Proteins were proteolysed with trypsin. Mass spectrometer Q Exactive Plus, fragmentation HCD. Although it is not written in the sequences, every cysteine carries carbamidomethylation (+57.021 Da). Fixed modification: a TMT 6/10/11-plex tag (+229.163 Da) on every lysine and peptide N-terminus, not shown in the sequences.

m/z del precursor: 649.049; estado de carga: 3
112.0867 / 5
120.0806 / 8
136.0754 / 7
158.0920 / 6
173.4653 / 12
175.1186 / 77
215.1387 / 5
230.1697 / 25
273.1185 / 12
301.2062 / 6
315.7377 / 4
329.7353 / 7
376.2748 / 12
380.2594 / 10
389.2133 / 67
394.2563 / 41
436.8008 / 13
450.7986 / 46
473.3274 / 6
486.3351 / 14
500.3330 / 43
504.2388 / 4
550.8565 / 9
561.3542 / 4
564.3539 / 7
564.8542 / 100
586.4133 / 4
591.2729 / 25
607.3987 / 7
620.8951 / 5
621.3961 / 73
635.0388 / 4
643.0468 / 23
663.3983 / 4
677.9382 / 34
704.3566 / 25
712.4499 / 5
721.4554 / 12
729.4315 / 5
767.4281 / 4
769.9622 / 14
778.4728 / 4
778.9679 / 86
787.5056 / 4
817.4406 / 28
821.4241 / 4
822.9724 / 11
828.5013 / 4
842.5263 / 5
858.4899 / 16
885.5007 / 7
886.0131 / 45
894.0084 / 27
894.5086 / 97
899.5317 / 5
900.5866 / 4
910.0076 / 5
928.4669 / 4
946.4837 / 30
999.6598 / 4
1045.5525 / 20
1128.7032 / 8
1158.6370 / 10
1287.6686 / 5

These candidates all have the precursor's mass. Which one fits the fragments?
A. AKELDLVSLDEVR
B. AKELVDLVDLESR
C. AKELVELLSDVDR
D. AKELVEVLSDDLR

C fits best. Matching b and y ions: 15 for A, 15 for B, 27 for C and 18 for D.

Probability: 99%
Ion assignments: {"b6²⁺": 564.8542, "b10²⁺": 778.9679, "y1": 175.1186, "b7²⁺": 621.3961, "y3": 389.2133, "b4²⁺": 450.7986, "b12²⁺": 886.0131, "b5²⁺": 500.3330, "b3²⁺": 394.2563, "b8²⁺": 677.9382, "y8": 946.4837, "y7": 817.4406, "y6": 704.3566, "intact tag": 230.1697, "y5": 591.2729, "p-H2O³⁺": 643.0468, "y9": 1045.5525, "b10-H2O²⁺": 769.9622, "y2-NH3": 273.1185, "b9²⁺": 721.4554, "y12²⁺": 822.9724, "y10": 1158.6370, "b6": 1128.7032, "b2²⁺": 329.7353, "b1": 301.2062, "y1-NH3": 158.0920, "y11": 1287.6686, "b9-H2O²⁺": 712.4499, "immonium R-NH3": 112.0867, "b5": 999.6598, "y8-H2O": 928.4669, "y4": 504.2388, "b11²⁺": 828.5013, "b4": 900.5866, "b3": 787.5056}